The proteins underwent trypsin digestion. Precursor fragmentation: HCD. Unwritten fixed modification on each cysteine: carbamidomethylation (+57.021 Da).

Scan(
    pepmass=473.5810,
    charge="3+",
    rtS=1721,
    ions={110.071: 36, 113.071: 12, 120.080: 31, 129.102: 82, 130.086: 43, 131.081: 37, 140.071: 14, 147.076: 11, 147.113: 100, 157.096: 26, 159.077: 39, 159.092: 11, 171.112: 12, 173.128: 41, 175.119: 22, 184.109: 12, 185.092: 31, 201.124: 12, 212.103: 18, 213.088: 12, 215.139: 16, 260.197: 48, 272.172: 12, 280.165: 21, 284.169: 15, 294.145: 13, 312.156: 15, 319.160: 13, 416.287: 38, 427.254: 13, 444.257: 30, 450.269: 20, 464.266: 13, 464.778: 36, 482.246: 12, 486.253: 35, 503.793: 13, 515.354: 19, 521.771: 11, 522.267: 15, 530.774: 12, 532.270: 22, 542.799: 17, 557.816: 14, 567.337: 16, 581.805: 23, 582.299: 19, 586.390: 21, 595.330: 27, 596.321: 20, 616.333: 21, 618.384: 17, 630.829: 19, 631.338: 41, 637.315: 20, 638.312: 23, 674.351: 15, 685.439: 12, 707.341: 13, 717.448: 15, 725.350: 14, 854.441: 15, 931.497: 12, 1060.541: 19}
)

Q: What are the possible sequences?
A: ASSIENKQDWIK, very high

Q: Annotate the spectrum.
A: 147.113 [y1]; 260.197 [y2]; 931.497 [y7]; 1060.541 [y8]; 530.774 [y8 2+]; 630.829 [y10 2+]; 674.351 [y11 2+]; 159.077 [b2]; 129.102 [y1-H2O]; 130.086 [y1-NH3]; 521.771 [y8-H2O 2+]; 131.081 [a2]; 159.092 [immonium W]

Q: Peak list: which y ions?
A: y1, y2, y7, y8, y10 and y11.